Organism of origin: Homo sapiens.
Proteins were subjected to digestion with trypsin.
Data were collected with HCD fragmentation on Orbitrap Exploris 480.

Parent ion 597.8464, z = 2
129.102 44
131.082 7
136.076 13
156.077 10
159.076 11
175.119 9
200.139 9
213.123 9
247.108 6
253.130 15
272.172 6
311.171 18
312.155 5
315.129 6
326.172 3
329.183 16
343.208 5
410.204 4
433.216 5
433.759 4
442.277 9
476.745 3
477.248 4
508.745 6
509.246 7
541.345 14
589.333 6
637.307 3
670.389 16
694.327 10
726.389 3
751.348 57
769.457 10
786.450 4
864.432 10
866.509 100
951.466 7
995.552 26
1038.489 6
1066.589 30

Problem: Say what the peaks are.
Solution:
175.119: y1 +R
272.172: y2 +P
343.208: y3 +A
442.277: y4 +V
541.345: y5 +V
670.389: y6 +E
769.457: y7 +V
866.509: y8 +P
433.759: y8²⁺
995.552: y9 +E
1066.589: y10 +A
200.139: b2 +KA
329.183: b3 +E
311.171: b3-H2O
312.155: b3-NH3
589.333: precursor-NH3²⁺
326.172: int EPV

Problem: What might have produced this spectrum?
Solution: KAEPVEVVAPR 99%

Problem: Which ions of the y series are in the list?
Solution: y1, y2, y3, y4, y5, y6, y7, y8, y9 and y10.

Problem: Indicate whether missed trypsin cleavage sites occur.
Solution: 1 altogether: after K1.

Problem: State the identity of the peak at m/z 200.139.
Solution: m/z 200.139: b2, the first 2 residues (KA), charge 1+.